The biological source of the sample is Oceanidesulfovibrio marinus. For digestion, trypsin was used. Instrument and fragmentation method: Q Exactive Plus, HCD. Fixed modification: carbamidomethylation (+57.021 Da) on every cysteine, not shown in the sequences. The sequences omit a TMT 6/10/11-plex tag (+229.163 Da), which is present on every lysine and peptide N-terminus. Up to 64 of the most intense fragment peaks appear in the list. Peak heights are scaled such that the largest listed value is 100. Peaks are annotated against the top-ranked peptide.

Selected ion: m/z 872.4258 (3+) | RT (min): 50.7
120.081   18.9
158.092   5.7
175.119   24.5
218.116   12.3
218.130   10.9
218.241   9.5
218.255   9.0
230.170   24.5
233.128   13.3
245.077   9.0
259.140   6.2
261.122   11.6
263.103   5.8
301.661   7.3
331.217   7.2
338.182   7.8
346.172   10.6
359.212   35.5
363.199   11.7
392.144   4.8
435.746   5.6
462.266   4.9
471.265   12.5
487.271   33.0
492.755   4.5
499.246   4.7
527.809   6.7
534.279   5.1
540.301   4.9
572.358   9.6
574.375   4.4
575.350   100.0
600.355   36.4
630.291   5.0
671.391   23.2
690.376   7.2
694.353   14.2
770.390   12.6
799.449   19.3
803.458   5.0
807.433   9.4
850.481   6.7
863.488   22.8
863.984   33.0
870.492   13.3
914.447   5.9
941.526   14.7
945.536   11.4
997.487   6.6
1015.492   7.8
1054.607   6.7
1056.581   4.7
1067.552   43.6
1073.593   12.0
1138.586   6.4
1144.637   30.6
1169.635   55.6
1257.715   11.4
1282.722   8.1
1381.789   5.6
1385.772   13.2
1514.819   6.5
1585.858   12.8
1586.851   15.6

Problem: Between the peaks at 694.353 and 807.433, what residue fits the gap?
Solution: Taking the difference yields 113.080, in agreement with leucine or isoleucine (L/I), residue mass 113.084.

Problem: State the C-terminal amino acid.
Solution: R, that is, arginine.

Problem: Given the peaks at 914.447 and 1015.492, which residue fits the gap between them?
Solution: The gap is 101.045, which matches threonine (T), residue mass 101.048.

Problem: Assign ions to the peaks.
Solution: 120.08 is imm(F) | 158.09 is y1-NH3 | 175.12 is y1 | 230.17 is cleaved tag | 338.18 is y2 | 534.28 is y9++ | 540.30 is b2 | 694.35 is y6 | 770.39 is b4 | 807.43 is y7 | 914.45 is b6 | 997.49 is b7-H2O | 1015.49 is b7 | 1067.55 is y9 | 1138.59 is y10

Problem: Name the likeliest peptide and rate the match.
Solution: YFTESGTFDEAAPYLGAVEYR (confidence 0.99)
Probably co-isolated: EQIAQAALDLVSTR [z=2] - 363.20 is y3 | 462.27 is y4 | 487.27 is b2 | 575.35 is y5 | 600.36 is b3 | 671.39 is b4 | 690.38 is y6 | 799.45 is b5 | 803.46 is y7 | 870.49 is b6 | 941.53 is b7 | 945.54 is y9 | 1054.61 is b8 | 1073.59 is y10 | 1144.64 is y11 | 1169.64 is b9 | 1257.72 is y12 | 1282.72 is b10 | 1381.79 is b11 | 1385.77 is y13